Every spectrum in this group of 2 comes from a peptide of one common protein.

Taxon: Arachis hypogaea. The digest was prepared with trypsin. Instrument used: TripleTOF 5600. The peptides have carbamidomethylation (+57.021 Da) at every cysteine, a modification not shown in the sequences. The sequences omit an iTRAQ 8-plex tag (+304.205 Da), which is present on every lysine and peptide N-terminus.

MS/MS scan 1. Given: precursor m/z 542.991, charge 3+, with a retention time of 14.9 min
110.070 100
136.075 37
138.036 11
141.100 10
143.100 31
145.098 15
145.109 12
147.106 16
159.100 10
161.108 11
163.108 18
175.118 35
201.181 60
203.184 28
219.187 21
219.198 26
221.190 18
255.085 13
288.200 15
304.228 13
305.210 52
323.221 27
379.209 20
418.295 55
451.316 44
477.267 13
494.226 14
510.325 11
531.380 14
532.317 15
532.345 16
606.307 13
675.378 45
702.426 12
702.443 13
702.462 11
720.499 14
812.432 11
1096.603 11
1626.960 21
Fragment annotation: 175.118 (y_1) | 675.378 (y_6) | 812.432 (y_7) | 418.295 (b_1) | 531.380 (b_2) | 702.443 (b_5) | 1626.960 (prec) | 110.070 (immonium H) | 305.210 (tag ion)
Best match: LLGGGLHNSTVVR (confident, 99%)

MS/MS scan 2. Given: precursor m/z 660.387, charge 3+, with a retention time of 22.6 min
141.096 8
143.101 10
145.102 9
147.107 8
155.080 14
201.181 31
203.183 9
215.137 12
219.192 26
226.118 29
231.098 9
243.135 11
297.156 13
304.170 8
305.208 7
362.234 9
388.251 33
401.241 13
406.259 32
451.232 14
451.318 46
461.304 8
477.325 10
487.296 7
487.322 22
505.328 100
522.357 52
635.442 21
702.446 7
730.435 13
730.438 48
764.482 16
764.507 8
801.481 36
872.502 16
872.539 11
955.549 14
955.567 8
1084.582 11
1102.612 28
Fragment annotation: 451.318 (y_1) | 522.357 (y_2) | 635.442 (y_3) | 764.482 (y_4) | 406.259 (b_1) | 505.328 (b_2) | 730.438 (b_5) | 801.481 (b_6) | 872.502 (b_7) | 1102.612 (b_9) | 487.322 (b_2-H2O) | 955.549 (b_8-H2O) | 1084.582 (b_9-H2O) | 477.325 (a_2) | 702.446 (a_5) | 215.137 (int(EI-CO)) | 226.118 (int(PGA)) | 231.098 (int(TE)) | 243.135 (int(EI)) | 297.156 (int(PGAA))
Best match: TVPGAAATEIELAK (confident, 99%)

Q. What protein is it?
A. CCT-theta (Ahy_A10g046958, A0A445B155).

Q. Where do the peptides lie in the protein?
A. LLGGGLHNSTVVR (211-223), TVPGAAATEIELAK (412-425).

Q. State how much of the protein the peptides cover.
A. Sequence coverage is 5% (27 of 547 residues).